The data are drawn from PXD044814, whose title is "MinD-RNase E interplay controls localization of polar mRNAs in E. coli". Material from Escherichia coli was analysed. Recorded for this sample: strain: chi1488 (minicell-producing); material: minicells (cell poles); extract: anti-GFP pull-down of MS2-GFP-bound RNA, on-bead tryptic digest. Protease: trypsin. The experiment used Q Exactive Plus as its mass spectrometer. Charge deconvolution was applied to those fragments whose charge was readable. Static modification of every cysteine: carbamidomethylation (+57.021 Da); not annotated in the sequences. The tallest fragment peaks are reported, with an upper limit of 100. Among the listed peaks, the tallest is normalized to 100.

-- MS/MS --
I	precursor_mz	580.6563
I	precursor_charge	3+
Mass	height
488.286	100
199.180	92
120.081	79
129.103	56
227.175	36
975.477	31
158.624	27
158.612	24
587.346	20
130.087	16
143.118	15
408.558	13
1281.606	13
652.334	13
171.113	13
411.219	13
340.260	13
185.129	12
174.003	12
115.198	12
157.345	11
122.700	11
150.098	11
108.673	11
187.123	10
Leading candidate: ILLINPTDSDAVGNAVK
How sure: 90%
PTMs: none
Formula: C76H130N20O26
Monoisotopic mass: 1738.9465 Da
Error: +0.3 ppm
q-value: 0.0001
Species: Escherichia coli
Annotated peaks:
- y1-18, 129.10
- y1-17, 130.09
- internal AV-28, 143.12
- internal AV, 171.11
- a2, 199.18
- b2, 227.18
- b3, 340.26
- y5, 488.29
- y6, 587.35
- y10, 975.48